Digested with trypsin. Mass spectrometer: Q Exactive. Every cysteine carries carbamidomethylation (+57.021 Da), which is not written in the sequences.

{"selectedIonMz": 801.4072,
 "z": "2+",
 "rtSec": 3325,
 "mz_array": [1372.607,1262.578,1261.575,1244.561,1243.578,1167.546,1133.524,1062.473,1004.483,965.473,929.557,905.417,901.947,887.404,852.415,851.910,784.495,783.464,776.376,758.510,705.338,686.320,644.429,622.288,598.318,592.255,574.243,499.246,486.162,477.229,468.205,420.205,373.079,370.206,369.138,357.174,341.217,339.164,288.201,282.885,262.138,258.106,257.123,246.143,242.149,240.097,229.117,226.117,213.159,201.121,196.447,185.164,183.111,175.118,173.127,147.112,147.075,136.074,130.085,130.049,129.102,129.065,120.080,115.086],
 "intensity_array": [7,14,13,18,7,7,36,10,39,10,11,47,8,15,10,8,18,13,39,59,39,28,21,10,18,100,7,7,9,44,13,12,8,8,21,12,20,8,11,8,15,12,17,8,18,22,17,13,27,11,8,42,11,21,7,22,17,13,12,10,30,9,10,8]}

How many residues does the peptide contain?
Residues: 15.

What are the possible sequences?
1. VLQQEVEAIN[Deamidated]GSADK (high)

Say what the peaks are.
y1 +K 147.112, y2 +D 262.138, y4 +SA 420.205, y5 +G 477.229, y6 +N[Deamidated] 592.255, y7 +I 705.338, y8 +A 776.376, y9 +E 905.417, y10 +V 1004.483, y11 +E 1133.524, y12 +Q 1261.575, b2 +VL 213.159, b3 +Q 341.217, b5 +QE 598.318, y1-H2O 129.102, y1-NH3 130.085, y6-H2O 574.243, y9-H2O 887.404, y12-H2O 1243.578, y12-NH3 1244.561, y12-H2O^2 622.288, y13-NH3 1372.607, y13-H2O^2 686.320, a2 185.164, internal-EV-CO 201.121, internal-EV 229.117, internal-QE-H2O 240.097, internal-LQ 242.149, internal-QQ 257.123, internal-QE 258.106, internal-QEV-H2O 339.164, internal-QEV 357.174, internal-LQQ 370.206, internal-LQQE 499.246, y12 13C 1262.578

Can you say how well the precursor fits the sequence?
We calculate m/z 801.4045, so the error is +3.4 ppm.

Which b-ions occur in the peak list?
b2, b3 and b5.

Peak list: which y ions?
y1, y2, y4, y5, y6, y7, y8, y9, y10, y11 and y12.

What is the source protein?
Tripartite motif-containing protein 16-like (LOC115592988, A0A671W7W9), residues 227 to 241; number of other genes with the same peptide: 7.